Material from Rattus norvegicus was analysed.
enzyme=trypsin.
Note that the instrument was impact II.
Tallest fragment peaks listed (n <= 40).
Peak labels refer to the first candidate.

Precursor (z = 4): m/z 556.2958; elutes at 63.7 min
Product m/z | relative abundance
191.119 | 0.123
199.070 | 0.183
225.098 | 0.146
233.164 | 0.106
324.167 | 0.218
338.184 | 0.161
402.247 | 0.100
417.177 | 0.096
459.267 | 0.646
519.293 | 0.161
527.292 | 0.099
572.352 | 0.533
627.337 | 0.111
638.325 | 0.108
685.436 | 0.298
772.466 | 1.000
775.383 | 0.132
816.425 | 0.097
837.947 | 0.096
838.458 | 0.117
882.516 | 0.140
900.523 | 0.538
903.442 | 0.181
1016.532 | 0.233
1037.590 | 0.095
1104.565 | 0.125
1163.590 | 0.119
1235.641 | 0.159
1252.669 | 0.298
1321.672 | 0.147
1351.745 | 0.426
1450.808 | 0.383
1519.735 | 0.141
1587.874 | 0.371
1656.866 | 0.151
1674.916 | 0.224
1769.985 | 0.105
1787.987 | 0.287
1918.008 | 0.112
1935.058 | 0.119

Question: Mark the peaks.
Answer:
b2-H2O: 199.070
int(SH): 225.098
int(SHV): 324.167
int(LSH): 338.184
y3: 402.247
b4-H2O: 417.177
y4: 459.267
y9²⁺: 519.293
y5: 572.352
y6: 685.436
y7: 772.466
y15²⁺: 837.947
y8-H2O: 882.516
y8: 900.523
y9: 1037.590
y11-NH3: 1235.641
y11: 1252.669
y12: 1351.745
y13: 1450.808
b14-H2O: 1519.735
y14: 1587.874
y15-H2O: 1656.866
y15: 1674.916
y16-H2O: 1769.985
y16: 1787.987
y17-NH3: 1918.008
y17: 1935.058

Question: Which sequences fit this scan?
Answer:
1) ESAFLSHVVSQHQSLLGNIR: 99%